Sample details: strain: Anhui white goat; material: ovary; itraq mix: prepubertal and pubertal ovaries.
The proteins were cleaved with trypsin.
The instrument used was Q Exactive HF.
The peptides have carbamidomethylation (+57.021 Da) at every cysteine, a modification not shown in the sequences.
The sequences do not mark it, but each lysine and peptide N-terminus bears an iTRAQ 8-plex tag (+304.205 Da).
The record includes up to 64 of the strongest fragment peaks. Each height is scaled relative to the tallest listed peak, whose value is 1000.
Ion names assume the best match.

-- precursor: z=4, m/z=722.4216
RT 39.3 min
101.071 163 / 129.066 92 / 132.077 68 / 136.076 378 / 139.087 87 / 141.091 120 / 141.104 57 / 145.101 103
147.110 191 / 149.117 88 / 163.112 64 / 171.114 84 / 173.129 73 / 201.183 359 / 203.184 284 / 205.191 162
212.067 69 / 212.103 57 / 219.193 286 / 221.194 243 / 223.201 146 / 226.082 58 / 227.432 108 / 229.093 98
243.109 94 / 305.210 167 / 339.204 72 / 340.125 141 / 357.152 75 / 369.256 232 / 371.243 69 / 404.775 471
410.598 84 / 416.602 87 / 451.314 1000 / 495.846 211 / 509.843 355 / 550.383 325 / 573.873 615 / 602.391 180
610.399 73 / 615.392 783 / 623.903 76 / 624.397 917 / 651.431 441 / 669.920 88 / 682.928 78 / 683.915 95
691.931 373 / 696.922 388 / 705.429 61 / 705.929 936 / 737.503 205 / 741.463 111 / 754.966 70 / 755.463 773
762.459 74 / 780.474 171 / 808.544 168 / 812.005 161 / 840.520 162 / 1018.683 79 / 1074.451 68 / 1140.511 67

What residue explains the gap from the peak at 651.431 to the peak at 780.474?
The two peaks differ by 129.043; this matches glutamate (E), residue mass 129.043.

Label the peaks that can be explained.
Imm-Q: 101.071
GA internal: 129.066
Imm-Y: 136.076
NN internal: 229.093
NQ internal: 243.109
whole tag: 305.210
NNQ internal: 357.152
b_1 2+: 369.256
b_2 2+: 404.775
y_1: 451.314
b_4 2+: 509.843
y_2: 550.383
b_5 2+: 573.873
b_6-H2O 2+: 615.392
b_6 2+: 624.397
y_3: 651.431
b_7-H2O 2+: 696.922
b_7 2+: 705.929
b_1: 737.503
b_8 2+: 755.463
y_4-H2O: 762.459
y_4: 780.474
b_2: 808.544
b_9 2+: 812.005
b_10 2+: 840.520
b_4: 1018.683

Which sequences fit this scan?
KAPIQTYVLGANNQETVK
Certainty: confident, 99%
Also possible: n/a

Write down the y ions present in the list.
y1, y2, y3 and y4.